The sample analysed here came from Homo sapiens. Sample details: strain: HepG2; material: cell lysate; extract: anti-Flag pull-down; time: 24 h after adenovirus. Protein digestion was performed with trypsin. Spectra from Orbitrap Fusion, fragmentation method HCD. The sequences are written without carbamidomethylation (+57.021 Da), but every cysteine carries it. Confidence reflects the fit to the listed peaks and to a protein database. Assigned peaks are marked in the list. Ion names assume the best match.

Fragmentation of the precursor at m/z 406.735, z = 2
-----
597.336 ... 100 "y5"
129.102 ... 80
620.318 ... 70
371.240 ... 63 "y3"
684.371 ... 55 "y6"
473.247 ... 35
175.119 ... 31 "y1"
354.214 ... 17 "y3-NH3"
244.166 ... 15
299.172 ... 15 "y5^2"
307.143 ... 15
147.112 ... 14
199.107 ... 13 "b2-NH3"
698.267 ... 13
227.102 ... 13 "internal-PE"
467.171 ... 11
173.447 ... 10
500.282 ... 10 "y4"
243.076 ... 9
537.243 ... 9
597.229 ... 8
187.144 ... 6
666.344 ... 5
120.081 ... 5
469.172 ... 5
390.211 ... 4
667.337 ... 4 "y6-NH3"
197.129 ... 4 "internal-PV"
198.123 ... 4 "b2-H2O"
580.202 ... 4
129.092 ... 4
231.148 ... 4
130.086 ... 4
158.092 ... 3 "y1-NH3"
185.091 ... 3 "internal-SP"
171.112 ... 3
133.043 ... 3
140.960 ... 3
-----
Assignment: KSPEPVR (99%)
Modifications: none
Bond coverage: 5 of 6
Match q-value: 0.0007
From protein: CCN family member 1 (CCN1, O00622)
Protein positions: 291-297
Species: Homo sapiens
Neutral mass: 811.455 Da
Stretches of unproven order: P5-V6